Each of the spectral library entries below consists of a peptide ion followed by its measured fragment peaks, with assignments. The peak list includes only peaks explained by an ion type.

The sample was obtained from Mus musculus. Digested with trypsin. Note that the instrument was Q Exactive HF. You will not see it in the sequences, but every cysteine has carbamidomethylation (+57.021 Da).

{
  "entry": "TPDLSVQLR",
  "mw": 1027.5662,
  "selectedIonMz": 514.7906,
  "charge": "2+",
  "ms2": [[72.0820, 138, "imm V"], [74.0612, 163, "a1"], [86.0973, 296, "imm L/I"], [171.1131, 310, "a2"], [175.1197, 167, "y1"], [185.0923, 112, "int PD-CO"], [199.1095, 180, "b2"], [201.1240, 175, "int LS"], [213.0875, 590, "int PD"], [229.1192, 65, "int DL"], [296.1237, 65, "b3-H2O"], [314.1352, 270, "b3"], [315.1682, 40, "int SVQ"], [326.1732, 82, "int PDL"], [416.2616, 86, "y3"], [464.2671, 736, "y8++"], [496.2476, 54, "b5-H2O"], [505.7835, 59, "prec-H2O++"], [602.3636, 999, "y5"], [715.4496, 362, "y6"], [830.4755, 623, "y7"], [927.5304, 44, "y8"]]
}
Match confidence: almost certain

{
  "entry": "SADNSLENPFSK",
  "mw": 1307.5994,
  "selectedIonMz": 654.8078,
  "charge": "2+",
  "ms2": [[120.0811, 333, "imm F"], [129.1021, 351, "y1-H2O"], [131.0820, 944, "a2"], [159.0765, 611, "b2"], [230.0782, 261, "int DN"], [234.1449, 245, "y2"], [274.1033, 352, "b3"], [478.2688, 999, "y4"], [592.3144, 359, "y5"], [703.3486, 205, "y6-H2O"], [721.3566, 655, "y6"], [834.4348, 510, "y7"], [921.4646, 322, "y8"], [1035.5177, 191, "y9"]]
}
Match confidence: almost certain